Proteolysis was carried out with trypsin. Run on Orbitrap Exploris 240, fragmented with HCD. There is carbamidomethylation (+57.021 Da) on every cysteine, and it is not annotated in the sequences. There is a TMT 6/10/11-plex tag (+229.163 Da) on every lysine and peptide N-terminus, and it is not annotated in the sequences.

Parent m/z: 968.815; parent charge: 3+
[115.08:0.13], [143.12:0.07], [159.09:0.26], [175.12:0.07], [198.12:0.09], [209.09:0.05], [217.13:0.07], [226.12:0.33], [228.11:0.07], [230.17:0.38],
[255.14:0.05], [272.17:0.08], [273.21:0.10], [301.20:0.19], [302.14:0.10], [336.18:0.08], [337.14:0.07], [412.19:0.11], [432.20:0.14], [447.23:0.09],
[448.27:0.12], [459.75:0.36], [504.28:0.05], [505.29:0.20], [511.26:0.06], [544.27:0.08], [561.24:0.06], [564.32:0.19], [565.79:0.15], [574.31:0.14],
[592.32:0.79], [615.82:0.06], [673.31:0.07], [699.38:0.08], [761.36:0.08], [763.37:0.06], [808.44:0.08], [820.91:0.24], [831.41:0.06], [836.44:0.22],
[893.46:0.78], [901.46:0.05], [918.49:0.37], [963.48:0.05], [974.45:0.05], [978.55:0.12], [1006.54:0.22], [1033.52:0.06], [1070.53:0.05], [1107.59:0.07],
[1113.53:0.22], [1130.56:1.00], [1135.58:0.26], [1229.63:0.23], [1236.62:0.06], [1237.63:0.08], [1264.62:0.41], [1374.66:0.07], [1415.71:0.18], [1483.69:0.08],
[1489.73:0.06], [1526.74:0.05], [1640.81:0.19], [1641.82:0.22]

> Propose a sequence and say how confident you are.
#1 AFGSPFGLEEPQWVPDKECPR - 99%

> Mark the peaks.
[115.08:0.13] [?], [143.12:0.07] [?], [159.09:0.26] [imm. W], [175.12:0.07] [y1], [198.12:0.09] [internal PQ-CO], [209.09:0.05] [?], [217.13:0.07] [?], [226.12:0.33] [internal PQ], [228.11:0.07] [?], [230.17:0.38] [whole tag],
[255.14:0.05] [y2-NH3], [272.17:0.08] [y2], [273.21:0.10] [a1], [301.20:0.19] [b1], [302.14:0.10] [internal PFG], [336.18:0.08] [?], [337.14:0.07] [?], [412.19:0.11] [internal PQW], [432.20:0.14] [y3], [447.23:0.09] [?],
[448.27:0.12] [b2], [459.75:0.36] [y5²⁺], [504.28:0.05] [?], [505.29:0.20] [b3], [511.26:0.06] [internal PQWV], [544.27:0.08] [internal PFGLE], [561.24:0.06] [y4], [564.32:0.19] [a4], [565.79:0.15] [y7²⁺], [574.31:0.14] [b4-H2O],
[592.32:0.79] [b4], [615.82:0.06] [?], [673.31:0.07] [internal PFGLEE], [699.38:0.08] [internal PDKE], [761.36:0.08] [?], [763.37:0.06] [y10-H2O²⁺], [808.44:0.08] [a6], [820.91:0.24] [y11²⁺], [831.41:0.06] [?], [836.44:0.22] [b6],
[893.46:0.78] [b7], [901.46:0.05] [y5-NH3], [918.49:0.37] [y5], [963.48:0.05] [?], [974.45:0.05] [?], [978.55:0.12] [a8], [1006.54:0.22] [b8], [1033.52:0.06] [y6], [1070.53:0.05] [?], [1107.59:0.07] [a9],
[1113.53:0.22] [y7-NH3], [1130.56:1.00] [y7], [1135.58:0.26] [b9], [1229.63:0.23] [y8], [1236.62:0.06] [a10], [1237.63:0.08] [a10+i], [1264.62:0.41] [b10], [1374.66:0.07] [?], [1415.71:0.18] [y9], [1483.69:0.08] [?],
[1489.73:0.06] [b12], [1526.74:0.05] [y10-NH3], [1640.81:0.19] [y11], [1641.82:0.22] [y11+i]

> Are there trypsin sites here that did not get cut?
Yes, 1; the enzyme did not cut after K17.

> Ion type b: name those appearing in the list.
b1, b2, b3, b4, b6, b7, b8, b9, b10 and b12.